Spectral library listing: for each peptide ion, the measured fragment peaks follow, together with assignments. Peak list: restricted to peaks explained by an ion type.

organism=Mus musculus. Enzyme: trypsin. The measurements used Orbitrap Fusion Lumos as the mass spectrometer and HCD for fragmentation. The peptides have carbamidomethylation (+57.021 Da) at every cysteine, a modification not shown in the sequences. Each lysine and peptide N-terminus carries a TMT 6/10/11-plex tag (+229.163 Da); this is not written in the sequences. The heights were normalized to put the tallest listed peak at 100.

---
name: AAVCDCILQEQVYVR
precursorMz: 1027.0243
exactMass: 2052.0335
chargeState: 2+
masses: [136.076, 175.119, 230.170, 242.149, 273.212, 301.207, 344.250, 371.192, 372.244, 436.095, 443.318, 471.313, 508.777, 664.377, 746.370, 793.423, 878.408, 906.398, 1019.485, 1034.562, 1132.571, 1260.626, 1307.678, 1389.665, 1422.704, 1582.735, 1681.801, 1752.836]
heights: [13.0, 44.6, 100.0, 7.7, 19.1, 41.9, 14.4, 7.1, 33.5, 9.4, 7.6, 23.4, 9.1, 16.8, 34.4, 11.2, 8.7, 24.6, 32.0, 15.3, 22.1, 11.9, 40.7, 11.1, 12.7, 24.5, 10.3, 25.9]
label: ["imm(Y)", "y1", "tag ion", "LQ internal", "a1", "b1", "a2", "LQE internal", "b2", "CDC internal", "a3", "b3", "y8-H2O 2+", "y5", "b5", "y6", "a6", "b6", "b7", "y8", "b8", "b9", "y10", "b10", "y11", "y12", "y13", "y14"]
Assignment confidence: 0.99

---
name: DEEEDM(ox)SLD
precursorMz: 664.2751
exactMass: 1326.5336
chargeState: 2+
masses: [173.128, 201.123, 230.170, 245.076, 247.128, 263.069, 345.197, 446.245, 474.240, 575.287, 585.272, 603.282, 704.330, 714.315, 732.324, 829.341, 847.351, 930.388, 994.387, 1017.420, 1053.424, 1063.408, 1081.418]
heights: [13.3, 3.6, 4.7, 1.8, 3.5, 5.2, 9.8, 4.1, 12.5, 7.1, 2.6, 31.0, 9.1, 4.3, 30.6, 12.3, 100.0, 12.9, 10.1, 8.2, 4.3, 14.6, 6.7]
label: ["SL-CO internal", "SL internal", "tag ion", "ED internal", "y2", "DM(ox) internal", "b1", "a2", "b2", "a3", "b3-H2O", "b3", "a4", "b4-H2O", "b4", "b5-H2O", "b5", "b6-CH4SO", "b6", "b7-CH4SO", "a7", "b7-H2O", "b7"]
Assignment confidence: 0.99

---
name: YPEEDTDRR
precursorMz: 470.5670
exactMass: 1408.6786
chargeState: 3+
masses: [136.076, 157.109, 158.092, 166.114, 175.119, 199.108, 223.627, 227.103, 230.170, 265.146, 265.638, 274.151, 313.210, 314.194, 331.220, 331.665, 356.145, 365.239, 393.234, 396.186, 429.221, 464.564, 490.287, 500.228, 500.722, 509.234, 529.284, 530.268, 547.295, 591.334, 619.329, 645.295, 687.247, 720.376, 748.371, 774.337, 863.398, 903.380, 999.447, 1000.433, 1079.471]
heights: [14.9, 2.8, 2.8, 58.4, 31.6, 7.3, 3.7, 10.5, 38.2, 3.1, 3.0, 47.2, 4.0, 15.3, 12.2, 10.2, 5.3, 24.8, 100.0, 11.4, 13.8, 3.3, 2.8, 3.5, 4.4, 39.0, 3.2, 12.1, 3.6, 13.6, 35.5, 11.3, 7.6, 5.0, 10.7, 8.1, 22.4, 7.1, 4.6, 5.9, 10.4]
label: ["imm(Y)", "y1-H2O", "y1-NH3", "y2 2+", "y1", "PE-CO internal", "y3 2+", "PE internal", "tag ion", "y4-H2O 2+", "y4-NH3 2+", "y4 2+", "y2-H2O", "y2-NH3", "y2", "y5 2+", "PEE internal", "a1", "b1", "y6 2+", "y3-NH3", "precursor-H2O 3+", "b2", "y8-H2O 2+", "y8-NH3 2+", "y8 2+", "y4-H2O", "y4-NH3", "y4", "a3", "b3", "y5-NH3", "PEEDTD internal", "a4", "b4", "y6-NH3", "b5", "y7-NH3", "y8-H2O", "y8-NH3", "b7"]
Assignment confidence: 0.99